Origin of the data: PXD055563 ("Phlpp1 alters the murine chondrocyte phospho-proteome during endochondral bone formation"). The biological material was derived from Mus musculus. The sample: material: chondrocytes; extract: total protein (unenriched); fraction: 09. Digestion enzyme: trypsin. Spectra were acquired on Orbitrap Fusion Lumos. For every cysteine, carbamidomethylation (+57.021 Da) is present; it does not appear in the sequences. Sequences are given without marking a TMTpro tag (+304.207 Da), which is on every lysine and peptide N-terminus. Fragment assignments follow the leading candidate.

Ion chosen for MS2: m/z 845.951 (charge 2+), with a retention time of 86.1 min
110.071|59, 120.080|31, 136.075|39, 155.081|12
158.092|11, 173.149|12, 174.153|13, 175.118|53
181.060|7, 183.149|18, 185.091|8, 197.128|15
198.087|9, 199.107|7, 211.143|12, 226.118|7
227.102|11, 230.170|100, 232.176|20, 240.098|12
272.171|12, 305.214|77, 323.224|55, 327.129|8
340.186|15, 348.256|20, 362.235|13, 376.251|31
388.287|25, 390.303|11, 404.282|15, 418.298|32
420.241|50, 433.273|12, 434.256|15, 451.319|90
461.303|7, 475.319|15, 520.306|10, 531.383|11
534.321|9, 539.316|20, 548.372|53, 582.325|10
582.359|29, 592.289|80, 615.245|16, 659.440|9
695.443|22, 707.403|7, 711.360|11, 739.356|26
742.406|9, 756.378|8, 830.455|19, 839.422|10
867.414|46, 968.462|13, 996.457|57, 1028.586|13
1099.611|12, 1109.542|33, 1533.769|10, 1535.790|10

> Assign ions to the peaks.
{"451.319": "y1+ +K", "582.359": "y2+ +M", "695.443": "y3+ +L", "1099.611": "y6+ +FQE", "420.241": "b1+ +D", "592.289": "b3+ +GD", "739.356": "b4+ +F", "867.414": "b5+ +Q", "996.457": "b6+ +E", "1109.542": "b7+ +L", "711.360": "a4+", "839.422": "a5+", "968.462": "a6+", "120.080": "immonium F", "305.214": "whole tag"}

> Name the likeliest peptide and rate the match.
DGDFQELMK
ID confidence: 0.99

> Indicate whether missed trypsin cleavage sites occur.
Zero missed sites.

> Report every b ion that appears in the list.
b1, b3, b4, b5, b6 and b7.

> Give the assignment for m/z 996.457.
You are looking at b6+ at m/z 996.457, which corresponds to the first 6 residues (DGDFQE), charge 1+.

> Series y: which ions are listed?
y1, y2, y3 and y6.